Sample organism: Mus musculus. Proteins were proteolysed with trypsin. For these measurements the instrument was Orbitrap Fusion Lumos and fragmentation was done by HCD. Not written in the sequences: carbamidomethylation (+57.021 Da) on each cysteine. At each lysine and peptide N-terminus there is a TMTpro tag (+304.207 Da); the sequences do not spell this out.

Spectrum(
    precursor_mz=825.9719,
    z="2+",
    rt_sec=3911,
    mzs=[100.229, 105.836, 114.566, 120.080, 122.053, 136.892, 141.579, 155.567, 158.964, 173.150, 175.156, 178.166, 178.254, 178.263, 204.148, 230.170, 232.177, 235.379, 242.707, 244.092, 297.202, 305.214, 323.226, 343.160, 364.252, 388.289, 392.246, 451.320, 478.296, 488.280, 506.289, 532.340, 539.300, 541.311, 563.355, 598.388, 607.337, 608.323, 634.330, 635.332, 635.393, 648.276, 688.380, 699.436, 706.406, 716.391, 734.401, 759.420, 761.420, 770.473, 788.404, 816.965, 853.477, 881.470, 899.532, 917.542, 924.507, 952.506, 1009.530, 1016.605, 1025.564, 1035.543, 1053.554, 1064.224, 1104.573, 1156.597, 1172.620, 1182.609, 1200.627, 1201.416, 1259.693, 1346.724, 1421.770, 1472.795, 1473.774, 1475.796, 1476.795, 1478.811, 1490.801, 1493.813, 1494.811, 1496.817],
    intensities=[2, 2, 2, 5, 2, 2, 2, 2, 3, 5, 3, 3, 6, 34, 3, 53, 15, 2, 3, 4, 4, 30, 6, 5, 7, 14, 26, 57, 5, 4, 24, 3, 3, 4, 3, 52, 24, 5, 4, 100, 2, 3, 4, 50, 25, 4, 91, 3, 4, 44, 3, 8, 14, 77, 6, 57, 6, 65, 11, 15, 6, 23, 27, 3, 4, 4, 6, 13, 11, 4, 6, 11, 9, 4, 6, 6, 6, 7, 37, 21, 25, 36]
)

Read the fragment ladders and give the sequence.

Precursor (2+) at m/z 825.9719: neutral mass 1649.929 Da.

Reading the y ions from the C-terminus, with water plus a proton (19.018) as the start:
y1 451.320: +432.302 = K(+304.21)
y2 598.388: +147.068 = F
y3 699.436: +101.048 = T
y4 770.473: +71.037 = A
y5 917.542: +147.069 = F
y6 1016.605: +99.063 = V
y8 1259.693: +243.088 = a gap consistent with D + Q, or E + N, or G + W
Mass difference, last y ion to MH+: 391.24 = S with the terminal +304.21

b series, read from the N-terminus, starting from a proton (1.007):
b1 392.246: +391.239 = S with the terminal +304.21
b2 506.289: +114.043 = N
b3 635.332: +129.043 = E
b4 734.401: +99.069 = V
b5 881.470: +147.069 = F
b6 952.506: +71.036 = A
b7 1053.554: +101.048 = T
b8 1200.627: +147.073 = F
Delta mass, final b ion to full peptide (MH+ minus water): 432.30 = K(+304.21)

The peptide comes out as SNEVFATFK, calculated mass 1649.927 Da.

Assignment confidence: confident, 99%
Ion assignments: 120.080 immonium F, 244.092 internal-NE, 305.214 whole tag, 343.160 internal-NEV, 364.252 a1, 392.246 b1, 451.320 y1, 478.296 a2, 488.280 b2-H2O, 506.289 b2, 598.388 y2, 607.337 a3, 635.332 b3, 699.436 y3, 706.406 a4, 716.391 b4-H2O, 734.401 b4, 770.473 y4, 816.965 precursor-H2O 2+, 853.477 a5, 881.470 b5, 899.532 y5-H2O, 917.542 y5, 924.507 a6, 952.506 b6, 1016.605 y6, 1025.564 a7, 1035.543 b7-H2O, 1053.554 b7, 1172.620 a8, 1182.609 b8-H2O, 1200.627 b8, 1259.693 y8